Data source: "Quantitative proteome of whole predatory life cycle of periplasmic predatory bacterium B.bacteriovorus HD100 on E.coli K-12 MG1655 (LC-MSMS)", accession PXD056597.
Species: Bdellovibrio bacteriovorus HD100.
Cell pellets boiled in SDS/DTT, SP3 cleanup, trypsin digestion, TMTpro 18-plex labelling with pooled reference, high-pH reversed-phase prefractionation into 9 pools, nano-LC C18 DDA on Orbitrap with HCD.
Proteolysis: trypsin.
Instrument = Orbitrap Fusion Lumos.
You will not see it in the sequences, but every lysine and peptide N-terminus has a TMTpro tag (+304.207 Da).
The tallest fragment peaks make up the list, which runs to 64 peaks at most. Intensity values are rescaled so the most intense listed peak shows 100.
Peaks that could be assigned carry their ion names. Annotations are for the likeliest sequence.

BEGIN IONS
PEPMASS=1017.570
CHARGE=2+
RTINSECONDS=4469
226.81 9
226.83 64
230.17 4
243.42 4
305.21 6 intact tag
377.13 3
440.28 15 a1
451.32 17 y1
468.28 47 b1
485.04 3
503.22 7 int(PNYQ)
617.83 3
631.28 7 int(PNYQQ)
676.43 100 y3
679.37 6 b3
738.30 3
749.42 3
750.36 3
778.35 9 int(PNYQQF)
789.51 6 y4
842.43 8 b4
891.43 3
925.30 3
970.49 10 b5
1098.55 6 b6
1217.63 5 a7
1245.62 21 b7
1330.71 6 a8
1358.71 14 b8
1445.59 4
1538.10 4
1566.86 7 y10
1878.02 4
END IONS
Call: YPNYQQFIPQK
How sure: 99%
Alternative assignments: none in contention
Modified residues: only the fixed ones | Molecular formula: C84[13C]14H146N18[15N]4O24 | Monoisotopic mass: 2033.1231 Da | Cleavages seen: 8 of 10 | Protein match: Beta sliding clamp (dnaN, Q6MRS0) | Organism: Bdellovibrio bacteriovorus